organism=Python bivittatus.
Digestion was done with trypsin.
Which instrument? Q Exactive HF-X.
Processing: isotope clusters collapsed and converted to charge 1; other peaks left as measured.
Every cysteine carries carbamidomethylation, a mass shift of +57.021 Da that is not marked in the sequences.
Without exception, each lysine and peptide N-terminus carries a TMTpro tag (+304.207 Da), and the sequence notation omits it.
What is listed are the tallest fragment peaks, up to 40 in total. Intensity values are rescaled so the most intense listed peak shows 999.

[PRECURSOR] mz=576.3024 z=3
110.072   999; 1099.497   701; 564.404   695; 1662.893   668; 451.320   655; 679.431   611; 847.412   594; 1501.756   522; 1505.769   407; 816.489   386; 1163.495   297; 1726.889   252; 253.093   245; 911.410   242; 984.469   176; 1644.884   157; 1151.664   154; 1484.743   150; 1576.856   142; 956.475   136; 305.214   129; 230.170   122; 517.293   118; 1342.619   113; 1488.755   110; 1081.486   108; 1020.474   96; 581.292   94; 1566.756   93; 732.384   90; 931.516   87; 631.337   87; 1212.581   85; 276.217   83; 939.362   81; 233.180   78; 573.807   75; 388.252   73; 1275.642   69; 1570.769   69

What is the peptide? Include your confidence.
1. M(ox)EGGTDHDLK | 99%

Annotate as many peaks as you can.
[(110.072, "imm H"), (1099.497, "b8-CH4SO+"), (564.404, "y2+"), (451.320, "y1+"), (679.431, "y3+"), (847.412, "b6-CH4SO+"), (816.489, "y4+"), (1163.495, "b8+"), (1726.889, "precursor+"), (253.093, "internal DH"), (911.410, "b6+"), (984.469, "b7-CH4SO+"), (305.214, "intact tag"), (517.293, "b2-CH4SO+"), (581.292, "b2+"), (732.384, "b5-CH4SO+"), (931.516, "y5+"), (631.337, "b4-CH4SO+"), (1212.581, "b9-CH4SO+"), (573.807, "y8++"), (1275.642, "y9+")]

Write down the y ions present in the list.
y1, y2, y3, y4, y5, y8 and y9.

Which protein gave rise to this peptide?
Serrate RNA effector molecule homolog isoform X1 (SRRT, A0A9F2WLH9), residues 256 to 265.